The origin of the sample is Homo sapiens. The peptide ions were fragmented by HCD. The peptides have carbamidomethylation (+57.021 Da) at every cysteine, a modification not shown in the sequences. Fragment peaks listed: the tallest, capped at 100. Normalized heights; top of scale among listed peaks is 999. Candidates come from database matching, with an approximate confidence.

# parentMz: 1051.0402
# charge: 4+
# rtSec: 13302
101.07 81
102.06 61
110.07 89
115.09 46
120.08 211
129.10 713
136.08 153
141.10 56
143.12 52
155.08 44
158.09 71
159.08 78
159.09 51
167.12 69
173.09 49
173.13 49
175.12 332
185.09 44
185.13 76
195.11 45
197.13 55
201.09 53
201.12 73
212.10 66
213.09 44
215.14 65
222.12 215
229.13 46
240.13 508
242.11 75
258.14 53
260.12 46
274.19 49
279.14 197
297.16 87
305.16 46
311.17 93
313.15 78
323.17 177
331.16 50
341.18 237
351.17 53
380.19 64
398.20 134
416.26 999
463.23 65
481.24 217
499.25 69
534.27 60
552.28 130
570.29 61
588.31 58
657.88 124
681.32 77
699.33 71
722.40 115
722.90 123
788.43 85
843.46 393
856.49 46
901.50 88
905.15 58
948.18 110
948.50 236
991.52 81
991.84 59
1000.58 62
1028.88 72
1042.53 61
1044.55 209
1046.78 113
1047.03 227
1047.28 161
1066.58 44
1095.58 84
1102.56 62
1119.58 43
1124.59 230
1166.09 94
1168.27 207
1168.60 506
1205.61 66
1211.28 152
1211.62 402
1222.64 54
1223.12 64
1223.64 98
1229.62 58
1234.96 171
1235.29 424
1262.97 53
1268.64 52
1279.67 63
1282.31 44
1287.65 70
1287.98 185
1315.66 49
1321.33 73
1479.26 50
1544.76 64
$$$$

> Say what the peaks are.
y1 at 175.12, y4 at 416.26, y6 at 588.31, y8 at 788.43, y9 at 901.50, y10 at 1000.58, y13 2+ at 657.88, y14 2+ at 722.40, y16 2+ at 843.46, y20 2+ at 1044.55, y23 2+ at 1166.09, y24 2+ at 1222.64, y26 3+ at 905.15, y27 3+ at 948.18, y29 3+ at 1028.88, y30 3+ at 1066.58, y31 3+ at 1095.58, y32 3+ at 1124.59, y33 3+ at 1168.27, y34 3+ at 1211.28, y35 3+ at 1234.96, y36 3+ at 1268.64, y37 3+ at 1287.65, y38 3+ at 1321.33, b2 at 240.13, b3 at 341.18, b4 at 398.20, b5 at 499.25, b6 at 570.29, b7 at 699.33, y1-NH3 at 158.09, y2-NH3 at 229.13, b2-H2O at 222.12, b3-H2O at 323.17, b4-H2O at 380.19, b5-H2O at 481.24, b6-H2O at 552.28, b7-H2O at 681.32, prec-NH3 4+ at 1046.78, int TA-H2O at 155.08, int TG at 159.08, int TA at 173.09, int SI-CO at 173.13, int IA at 185.13, int AE at 201.09, int SI at 201.12, int TGT-H2O at 242.11, int SIG at 258.14, int TGT at 260.12, int TGTA at 331.16, Imm-Q at 101.07, Imm-E at 102.06, y14 2+ iso1 at 722.90, y27 3+ iso1 at 948.50, prec-NH3 4+ iso1 at 1047.03, prec-NH3 4+ iso2 at 1047.28, y33 3+ iso1 at 1168.60, y34 3+ iso1 at 1211.62, y35 3+ iso1 at 1235.29, y37 3+ iso1 at 1287.98

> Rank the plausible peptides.
[Gln->pyro-Glu]-QKTGTAEMSSILEERILGADTSVDLEETGRVLSIGDGIAR
How sure: 0.99

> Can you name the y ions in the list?
y1, y4, y6, y8, y9, y10, y13, y14, y16, y20, y23, y24, y26, y27, y29, y30, y31, y32, y33, y34, y35, y36, y37 and y38.

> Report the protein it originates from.
ATP synthase F(1) complex subunit alpha, mitochondrial (ATP5F1A, P25705), residues 44 to 83.

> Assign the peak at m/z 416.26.
That's y4 at m/z 416.26, in other words the last 4 residues (GIAR), charge 1+.